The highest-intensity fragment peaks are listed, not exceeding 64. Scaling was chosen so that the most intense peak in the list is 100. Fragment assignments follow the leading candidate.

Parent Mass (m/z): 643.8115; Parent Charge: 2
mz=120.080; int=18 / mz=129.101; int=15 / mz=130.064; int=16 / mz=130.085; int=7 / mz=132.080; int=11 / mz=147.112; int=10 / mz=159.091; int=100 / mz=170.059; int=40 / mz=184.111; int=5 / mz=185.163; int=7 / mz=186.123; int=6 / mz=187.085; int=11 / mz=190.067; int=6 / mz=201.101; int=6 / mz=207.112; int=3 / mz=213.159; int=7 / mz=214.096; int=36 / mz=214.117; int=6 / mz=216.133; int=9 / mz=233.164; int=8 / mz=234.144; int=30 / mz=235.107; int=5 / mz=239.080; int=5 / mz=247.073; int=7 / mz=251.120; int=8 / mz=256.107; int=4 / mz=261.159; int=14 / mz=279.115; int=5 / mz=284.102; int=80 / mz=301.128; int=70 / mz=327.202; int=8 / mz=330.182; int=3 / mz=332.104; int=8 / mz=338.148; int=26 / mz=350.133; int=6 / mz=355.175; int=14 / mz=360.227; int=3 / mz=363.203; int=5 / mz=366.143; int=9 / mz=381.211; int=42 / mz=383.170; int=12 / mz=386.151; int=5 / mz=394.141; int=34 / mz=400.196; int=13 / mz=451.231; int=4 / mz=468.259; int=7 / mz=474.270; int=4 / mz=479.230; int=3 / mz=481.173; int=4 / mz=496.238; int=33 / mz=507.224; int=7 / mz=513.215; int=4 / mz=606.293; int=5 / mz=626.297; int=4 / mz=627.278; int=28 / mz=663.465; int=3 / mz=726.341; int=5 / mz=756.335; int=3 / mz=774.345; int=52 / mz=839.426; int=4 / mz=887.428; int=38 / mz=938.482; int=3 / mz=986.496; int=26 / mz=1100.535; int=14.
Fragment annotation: 147.112 [y1] | 234.144 [y2] | 381.211 [y3] | 496.238 [y4] | 627.278 [y5] | 774.345 [y6] | 887.428 [y7] | 986.496 [y8] | 1100.535 [y9] | 301.128 [b2] | 400.196 [b3] | 129.101 [y1-H2O] | 130.085 [y1-NH3] | 216.133 [y2-H2O] | 363.203 [y3-H2O] | 756.335 [y6-H2O] | 284.102 [b2-NH3] | 383.170 [b3-NH3] | 185.163 [int VL-CO] | 186.123 [int NV-CO] | 207.112 [int FS-CO] | 213.159 [int VL] | 214.117 [int NV] | 233.164 [int LF-CO] | 235.107 [int FS] | 247.073 [int MD] | 251.120 [int FM-CO] | 261.159 [int LF] | 279.115 [int FM] | 327.202 [int NVL] | 350.133 [int DFS] | 360.227 [int VLF] | 394.141 [int FMD] | 474.270 [int NVLF] | 481.173 [int MDFS] | 507.224 [int LFMD] | 120.080 [imm. F] | 159.091 [imm. W]
Candidates, best first:
#1 WNVLFMDFSK 99%
Mods: none | Elemental formula: C62H87N13O15S | Monoisotopic mass: 1285.6165 Da | Intensity explained: 75% | Bonds covered: 9 of 9 | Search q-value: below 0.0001 | Source protein: Glyoxalase/bleomycin resistance protein/dioxygenase (Fjoh_1709, A5FJ77) | Protein positions: 124-133 | Protein's organism: Flavobacterium johnsoniae | Residues the ladder does not order: none

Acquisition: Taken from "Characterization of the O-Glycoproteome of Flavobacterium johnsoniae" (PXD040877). Sample origin: Flavobacterium johnsoniae UW101. Proteins were digested with trypsin. The instrument used was Orbitrap Fusion Lumos.